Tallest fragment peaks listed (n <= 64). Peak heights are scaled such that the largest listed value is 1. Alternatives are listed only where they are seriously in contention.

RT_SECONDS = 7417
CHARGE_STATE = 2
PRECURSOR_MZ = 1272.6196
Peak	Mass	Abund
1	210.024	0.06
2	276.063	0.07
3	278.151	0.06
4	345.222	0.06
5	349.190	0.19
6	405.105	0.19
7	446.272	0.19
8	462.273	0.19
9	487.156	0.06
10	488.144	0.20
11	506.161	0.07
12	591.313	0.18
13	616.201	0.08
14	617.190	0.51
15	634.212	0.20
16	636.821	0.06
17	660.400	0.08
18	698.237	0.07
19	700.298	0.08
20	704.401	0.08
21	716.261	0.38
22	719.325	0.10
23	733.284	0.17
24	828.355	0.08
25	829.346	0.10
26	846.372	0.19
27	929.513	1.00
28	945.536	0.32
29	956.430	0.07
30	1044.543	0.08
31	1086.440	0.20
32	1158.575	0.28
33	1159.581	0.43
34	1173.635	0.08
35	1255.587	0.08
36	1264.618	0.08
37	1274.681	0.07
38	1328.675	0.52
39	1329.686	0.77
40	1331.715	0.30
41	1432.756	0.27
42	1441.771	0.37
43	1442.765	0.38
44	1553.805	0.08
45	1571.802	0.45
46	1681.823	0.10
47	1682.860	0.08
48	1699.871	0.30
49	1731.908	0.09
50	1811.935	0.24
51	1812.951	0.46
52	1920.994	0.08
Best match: QTC[+57.0215]DEVLQELGINDPQLELAMK - 99%
Modifications: carbamidomethylation on C3 | Chemical formula: C107H178N28O39S2 | Precursor error: -0.0 ppm | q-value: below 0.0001 | Protein: Citrate synthase (gltA, P14165) | Organism: Pseudomonas aeruginosa | Measured neutral mass: 2543.225 Da
Identified fragments: 276.063: int. C[+57.0215]D, 278.151: y2+, 349.190: y3+, 405.105: int. C[+57.0215]DE, 462.273: y4+, 487.156: b4-H2O+, 488.144: b4-NH3+, 591.313: y5+, 616.201: b5-H2O+, 617.190: b5-NH3+, 634.212: b5+, 704.401: y6+, 716.261: b6-NH3+, 733.284: b6+, 828.355: b7-H2O+, 829.346: b7-NH3+, 846.372: b7+, 929.513: y8+, 956.430: b8-H2O+, 1044.543: y9+, 1086.440: b9-NH3+, 1158.575: y10+, 1255.587: b11-H2O+, 1328.675: y12+, 1329.686: y12+ iso1, 1441.771: y13+, 1442.765: y13+ iso1, 1553.805: y14-NH3+, 1681.823: y15-NH3+, 1811.935: y16+, 1812.951: y16+ iso1

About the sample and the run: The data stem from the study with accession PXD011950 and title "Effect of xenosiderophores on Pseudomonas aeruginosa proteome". Taxonomy: Pseudomonas aeruginosa PAO1. The study asks how Pseudomonas aeruginosa changes its proteome when it senses siderophores made by other microbes (xenosiderophores). PAO1 was grown under iron starvation with or without different xenosiderophores, and cell lysates were analysed by shotgun proteomics in biological triplicates. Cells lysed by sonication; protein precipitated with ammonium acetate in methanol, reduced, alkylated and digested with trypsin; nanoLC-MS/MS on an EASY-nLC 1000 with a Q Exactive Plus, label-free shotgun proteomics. Sample conditions: strain: PAO1; material: cell lysate; medium: iron-starvation medium. Proteolysis was carried out with trypsin.